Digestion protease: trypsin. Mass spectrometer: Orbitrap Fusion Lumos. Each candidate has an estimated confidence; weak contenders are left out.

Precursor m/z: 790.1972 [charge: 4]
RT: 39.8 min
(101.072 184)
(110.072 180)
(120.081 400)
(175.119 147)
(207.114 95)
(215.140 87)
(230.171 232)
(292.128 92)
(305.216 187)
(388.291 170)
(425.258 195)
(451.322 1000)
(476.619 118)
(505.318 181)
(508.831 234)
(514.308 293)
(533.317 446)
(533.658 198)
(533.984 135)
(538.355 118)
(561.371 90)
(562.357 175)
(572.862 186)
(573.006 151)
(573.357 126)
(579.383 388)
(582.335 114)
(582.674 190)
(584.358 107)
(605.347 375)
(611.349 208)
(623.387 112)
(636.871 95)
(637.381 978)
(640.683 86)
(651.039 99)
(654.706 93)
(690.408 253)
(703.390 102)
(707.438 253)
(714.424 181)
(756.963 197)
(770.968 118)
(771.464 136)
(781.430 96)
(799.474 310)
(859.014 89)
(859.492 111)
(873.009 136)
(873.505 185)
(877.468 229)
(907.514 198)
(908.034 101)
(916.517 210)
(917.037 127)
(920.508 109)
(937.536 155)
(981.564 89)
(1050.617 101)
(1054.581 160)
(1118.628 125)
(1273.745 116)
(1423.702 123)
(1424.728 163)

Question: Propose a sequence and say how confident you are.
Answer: (tmtpro)-AAHK(tmtpro)QEPGLGFSFELTEQQK(tmtpro) (confident, 99%)

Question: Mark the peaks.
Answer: 451.322 is y1 +K(tmtpro), 579.383 is y2 +Q, 707.438 is y3 +Q, 937.536 is y5 +TE, 1050.617 is y6 +L, 584.358 is b3 +(tmtpro)-AAH, 508.831 is b4^2 +K(tmtpro), 572.862 is b5^2 +Q, 1273.745 is b6 +E, 637.381 is b6^2, 425.258 is b6^3, 714.424 is b8^2 +PG, 476.619 is b8^3, 770.968 is b9^2 +L, 514.308 is b9^3, 799.474 is b10^2 +G, 533.317 is b10^3, 873.009 is b11^2 +F, 582.335 is b11^3, 916.517 is b12^2 +S, 611.349 is b12^3, 1054.581 is b14^2 +FE, 703.390 is b14^3, 561.371 is y2-H2O, 562.357 is y2-NH3, 690.408 is y3-NH3, 920.508 is y5-NH3, 907.514 is b12-H2O^2, 981.564 is b13-NH3^2, 215.140 is int(LT), 101.072 is imm. Q, 110.072 is imm. H, 120.081 is imm. F, 305.216 is cleaved tag, 582.674 is b11^3+i, 771.464 is b9^2+i, 873.505 is b11^2+i

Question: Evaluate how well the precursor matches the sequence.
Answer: The error is +6.6 ppm, given a calculated m/z of 790.1920.

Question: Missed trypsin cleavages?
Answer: n = 1; after K4.

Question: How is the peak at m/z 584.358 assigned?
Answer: m/z 584.358 represents b3, namely the first 3 residues (AAH), charge 1+.

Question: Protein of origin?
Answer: Medium-chain specific acyl-CoA dehydrogenase, mitochondrial (Acadm, P45952), residues 27 to 46.